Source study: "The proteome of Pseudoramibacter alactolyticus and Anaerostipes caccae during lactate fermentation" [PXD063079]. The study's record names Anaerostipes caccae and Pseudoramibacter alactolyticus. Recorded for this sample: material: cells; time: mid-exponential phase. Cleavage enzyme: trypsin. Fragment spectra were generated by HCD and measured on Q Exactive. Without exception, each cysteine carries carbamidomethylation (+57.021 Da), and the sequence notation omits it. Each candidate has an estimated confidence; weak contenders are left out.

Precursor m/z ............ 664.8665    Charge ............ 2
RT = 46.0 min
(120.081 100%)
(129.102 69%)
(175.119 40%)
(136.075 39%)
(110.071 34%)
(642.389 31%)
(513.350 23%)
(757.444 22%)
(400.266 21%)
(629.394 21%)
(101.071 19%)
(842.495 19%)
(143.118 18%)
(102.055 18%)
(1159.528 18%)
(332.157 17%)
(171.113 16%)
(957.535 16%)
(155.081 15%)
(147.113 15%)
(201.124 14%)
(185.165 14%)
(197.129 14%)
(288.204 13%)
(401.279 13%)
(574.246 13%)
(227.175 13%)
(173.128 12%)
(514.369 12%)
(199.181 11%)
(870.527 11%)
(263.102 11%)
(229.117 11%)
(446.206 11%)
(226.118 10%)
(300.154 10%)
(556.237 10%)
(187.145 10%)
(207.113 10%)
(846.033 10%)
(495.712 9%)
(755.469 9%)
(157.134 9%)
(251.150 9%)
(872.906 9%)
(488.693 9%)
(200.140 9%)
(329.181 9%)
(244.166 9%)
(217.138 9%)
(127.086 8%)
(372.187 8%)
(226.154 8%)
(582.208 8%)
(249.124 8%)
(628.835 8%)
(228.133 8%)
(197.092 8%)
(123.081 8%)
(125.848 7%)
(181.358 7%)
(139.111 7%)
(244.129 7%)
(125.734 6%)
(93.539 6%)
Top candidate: (pyro)-QIFDSIELPKR, secure
PTMs: cyclisation to pyroglutamate on the N-terminus
Formula: C61H97N15O18
Mass error: +3.6 ppm
Share of listed intensity explained: 35%
Bonds covered: 7 of 10
From protein: dUTP diphosphatase (dut, B0MH86)
Position in protein: 33-43
Protein's organism: Anaerostipes caccae
Neutral mass: 1327.718 Da
Order not fixed by the main ion series: Q1-F3, P9-K10
Fragment annotation:
101.071: imm(Q)
102.055: imm(E)
120.081: imm(F)
175.119: y1
197.129: a2
207.113: b2-H2O
372.187: b3
400.266: y3
513.350: y4
556.237: b5-H2O
574.246: b5
642.389: y5
755.469: y6
842.495: y7
957.535: y8